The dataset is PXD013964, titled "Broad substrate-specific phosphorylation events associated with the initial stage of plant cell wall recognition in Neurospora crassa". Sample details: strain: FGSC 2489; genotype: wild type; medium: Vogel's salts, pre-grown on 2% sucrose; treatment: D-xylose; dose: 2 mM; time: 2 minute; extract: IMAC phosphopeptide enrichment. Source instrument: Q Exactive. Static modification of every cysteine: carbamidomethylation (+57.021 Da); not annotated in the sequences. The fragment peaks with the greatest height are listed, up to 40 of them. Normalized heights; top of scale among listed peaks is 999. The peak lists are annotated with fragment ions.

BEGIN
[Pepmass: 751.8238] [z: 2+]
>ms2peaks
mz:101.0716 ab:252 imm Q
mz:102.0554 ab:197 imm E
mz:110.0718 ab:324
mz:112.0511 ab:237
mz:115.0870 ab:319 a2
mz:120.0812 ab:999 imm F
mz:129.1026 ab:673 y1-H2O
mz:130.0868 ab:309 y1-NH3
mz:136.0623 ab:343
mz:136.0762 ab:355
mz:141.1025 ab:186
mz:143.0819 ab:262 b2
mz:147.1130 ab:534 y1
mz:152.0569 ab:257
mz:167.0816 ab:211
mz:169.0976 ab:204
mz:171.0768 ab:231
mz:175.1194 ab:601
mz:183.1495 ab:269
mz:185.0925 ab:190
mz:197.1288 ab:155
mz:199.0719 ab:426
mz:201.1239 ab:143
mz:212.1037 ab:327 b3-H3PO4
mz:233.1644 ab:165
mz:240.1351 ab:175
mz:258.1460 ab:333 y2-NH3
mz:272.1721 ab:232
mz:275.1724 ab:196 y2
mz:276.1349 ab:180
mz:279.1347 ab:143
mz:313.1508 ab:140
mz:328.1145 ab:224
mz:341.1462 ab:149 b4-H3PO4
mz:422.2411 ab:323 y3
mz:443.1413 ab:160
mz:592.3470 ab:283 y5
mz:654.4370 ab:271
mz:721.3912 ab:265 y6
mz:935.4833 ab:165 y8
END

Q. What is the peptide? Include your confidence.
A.
1) AAS[Phospho]EEDVEGLFQK [99%]

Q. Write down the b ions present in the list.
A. b2.

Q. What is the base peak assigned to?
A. m/z 120.0812 is due to imm F, that is, the immonium ion of phenylalanine.